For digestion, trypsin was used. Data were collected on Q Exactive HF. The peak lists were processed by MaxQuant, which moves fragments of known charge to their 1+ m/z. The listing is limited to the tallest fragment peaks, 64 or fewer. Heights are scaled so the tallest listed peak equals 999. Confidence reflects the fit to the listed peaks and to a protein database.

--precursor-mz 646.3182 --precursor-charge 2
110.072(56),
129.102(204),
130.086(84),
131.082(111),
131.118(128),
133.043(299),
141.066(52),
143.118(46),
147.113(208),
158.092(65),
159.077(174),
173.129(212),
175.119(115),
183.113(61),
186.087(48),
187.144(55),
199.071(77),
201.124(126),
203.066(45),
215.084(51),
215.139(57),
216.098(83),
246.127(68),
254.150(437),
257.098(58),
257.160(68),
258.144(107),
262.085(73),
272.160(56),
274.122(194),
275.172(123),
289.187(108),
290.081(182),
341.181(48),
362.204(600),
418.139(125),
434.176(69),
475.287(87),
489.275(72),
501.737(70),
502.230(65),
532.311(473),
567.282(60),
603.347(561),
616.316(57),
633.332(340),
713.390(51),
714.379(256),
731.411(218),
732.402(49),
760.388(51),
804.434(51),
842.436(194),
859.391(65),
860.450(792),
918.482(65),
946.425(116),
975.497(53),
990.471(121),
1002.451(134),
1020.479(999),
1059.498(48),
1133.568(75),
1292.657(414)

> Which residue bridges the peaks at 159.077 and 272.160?
The separation is 113.083, consistent with leucine or isoleucine (L/I) at residue mass 113.084.

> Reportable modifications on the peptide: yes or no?
The answer is yes: carbamidomethylation on C4.

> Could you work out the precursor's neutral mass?
Result 1290.622 Da; calc: (m/z − 1.00728) × 2.

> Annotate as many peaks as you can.
* 1020.48 = y9
* 860.45 = y8
* 362.20 = y3
* 603.35 = y6
* 532.31 = y5
* 254.15 = b3-H2O
* 133.04 = imm(C(cam))
* 714.38 = y7-NH3
* 731.41 = y7
* 173.13 = int. SL-CO
* 147.11 = y1
* 129.10 = y1-H2O
* 274.12 = int. LC(+57.02)
* 842.44 = y8-H2O
* 290.08 = int. C(+57.02)E
* 159.08 = b2
* 201.12 = int. SL
* 418.14 = int. C(+57.02)EQ
* 275.17 = y2
* 131.08 = a2
* 258.14 = y2-NH3
* 475.29 = y4
* 130.09 = y1-NH3
* 216.10 = int. SQ
* 1133.57 = y10
* 262.09 = int. C(+57.02)E-CO
* 501.74 = y9-H2O++
* 246.13 = int. LC(+57.02)-CO
* 257.16 = y2-H2O
* 502.23 = y9-NH3++
* 183.11 = int. SL-H2O
* 567.28 = y10++
* 272.16 = b3
* 141.07 = b2-H2O
* 713.39 = y7-H2O

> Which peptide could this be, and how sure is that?
1) ASLC(+57.02)EQAGLSQK (0.99)